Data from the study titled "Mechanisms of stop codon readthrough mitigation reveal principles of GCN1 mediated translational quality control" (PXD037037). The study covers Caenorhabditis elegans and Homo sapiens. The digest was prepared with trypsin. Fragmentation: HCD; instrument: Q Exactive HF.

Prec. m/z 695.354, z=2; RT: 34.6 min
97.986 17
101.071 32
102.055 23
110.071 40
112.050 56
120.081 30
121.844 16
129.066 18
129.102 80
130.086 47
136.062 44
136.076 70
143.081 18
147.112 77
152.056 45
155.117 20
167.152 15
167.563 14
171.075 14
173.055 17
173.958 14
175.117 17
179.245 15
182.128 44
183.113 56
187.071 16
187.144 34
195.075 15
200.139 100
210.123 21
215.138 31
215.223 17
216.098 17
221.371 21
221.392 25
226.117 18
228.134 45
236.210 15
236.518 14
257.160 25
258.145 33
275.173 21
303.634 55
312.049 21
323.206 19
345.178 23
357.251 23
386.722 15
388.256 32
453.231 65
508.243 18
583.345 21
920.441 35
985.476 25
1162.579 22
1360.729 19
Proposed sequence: QVLEM(ox)QEQLQK
Conf.: 99%
PTMs: oxidation on M5
Chemical formula: C58H100N16O21S
Calculated mass: 1388.6970 Da
Explained intensity: 40%
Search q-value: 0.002
From protein: V-type proton ATPase 116 kDa subunit a 2 (ATP6V0A2, Q9Y487)
Precursor neutral mass: 1388.693 Da
Annotated peaks: a1+ = 101.071, E immonium = 102.055, y1-H2O+ = 129.102, y1-NH3+ = 130.086, y1+ = 147.112, a2+ = 200.139, b2-H2O+ = 210.123, b2+ = 228.134, y2-H2O+ = 257.160, y2-NH3+ = 258.145, y2+ = 275.173, b3-H2O+ = 323.206, y3+ = 388.256, b4-NH3+ = 453.231, y7+ = 920.441, y9+ = 1162.579